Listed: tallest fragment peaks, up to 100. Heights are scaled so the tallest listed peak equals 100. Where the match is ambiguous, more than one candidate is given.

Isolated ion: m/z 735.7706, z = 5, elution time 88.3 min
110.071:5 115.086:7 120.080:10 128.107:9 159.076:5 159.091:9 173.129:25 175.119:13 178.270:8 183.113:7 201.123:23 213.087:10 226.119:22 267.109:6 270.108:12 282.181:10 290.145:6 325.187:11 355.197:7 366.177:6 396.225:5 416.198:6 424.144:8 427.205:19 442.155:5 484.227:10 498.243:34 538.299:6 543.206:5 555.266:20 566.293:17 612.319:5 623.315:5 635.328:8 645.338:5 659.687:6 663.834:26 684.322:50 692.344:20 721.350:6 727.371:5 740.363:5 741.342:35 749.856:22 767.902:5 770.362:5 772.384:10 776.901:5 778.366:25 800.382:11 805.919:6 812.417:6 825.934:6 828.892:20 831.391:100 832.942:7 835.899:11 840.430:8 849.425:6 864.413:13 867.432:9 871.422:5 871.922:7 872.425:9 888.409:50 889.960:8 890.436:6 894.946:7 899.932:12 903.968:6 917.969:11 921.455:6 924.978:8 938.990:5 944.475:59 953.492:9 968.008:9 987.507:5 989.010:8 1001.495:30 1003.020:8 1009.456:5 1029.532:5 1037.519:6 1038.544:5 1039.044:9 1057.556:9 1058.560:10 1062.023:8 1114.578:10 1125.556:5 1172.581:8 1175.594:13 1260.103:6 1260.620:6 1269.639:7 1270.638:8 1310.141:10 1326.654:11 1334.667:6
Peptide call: VTVEHPDK[Carbamidomethyl]LEEKFPQVAATGDGPDIIFWAHDR, 45%; alternatively VTVEHPDKLEE[Carbamidomethyl]KFPQVAATGDGPDIIFWAHDR, 5%; alternatively VTVEHPDKLE[Carbamidomethyl]EKFPQVAATGDGPDIIFWAHDR, 5%; alternatively VTVEHPDKLEEK[Carbamidomethyl]FPQVAATGDGPDIIFWAHDR, 5%
Observed mass: 3673.817 Da
Peak annotations (top candidate): H immonium 110.071; F immonium 120.080; int(TG) 159.076; W immonium 159.091; a2 173.129; y1 175.119; b2-H2O 183.113; b2 201.123; int(PD) 213.087; int(PQ) 226.119; int(EH) 267.109; int(DGP) 270.108; b3-H2O 282.181; y2 290.145; int(PQV) 325.187; int(VEH) 366.177; int(PQVA) 396.225; y6 2+ 416.198; y3 427.205; y4 498.243; a5 538.299; b5 566.293; b15 3+ 612.319; y10 2+ 635.328; b16 3+ 645.338; y11 2+ 663.834; y5 684.322; y12 2+ 721.350; y13-NH3 2+ 741.342; y13 2+ 749.856; b7 778.366; y14 2+ 800.382; y6 831.391; y15 2+ 835.899; y16 2+ 871.422; y16 2+ 13C 871.922; y16 2+ 13C2 872.425; b15 2+ 917.969; y7 944.475; b17 2+ 1003.020; b18-H2O 2+ 1029.532; b18 2+ 1038.544; b18 2+ 13C 1039.044; y8 1057.556; b9-H2O 1058.560; y9 1172.581; y10 1269.639; y10 13C 1270.638; y11 1326.654; b11 1334.667

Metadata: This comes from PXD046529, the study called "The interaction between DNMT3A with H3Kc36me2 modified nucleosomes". The sample derives from Homo sapiens. Cross-linking mass spectrometry of recombinant DNMT3A1 (residues 1-427) bound to H3Kc36me2-modified nucleosomes, to map the interfaces between the methyltransferase and the nucleosome. All runs come from one cross-linked complex and are repeat injections or replicates, with no condition groups. The sample: material: recombinant DNMT3A1 (1-427) in complex with H3Kc36me2 nucleosomes; treatment: EDC/sulfo-NHS cross-linking; extract: gel bands above DNMT3A1 1-427, tryptic digest. The proteins underwent trypsin digestion. Acquisition instrument: Orbitrap Fusion Lumos.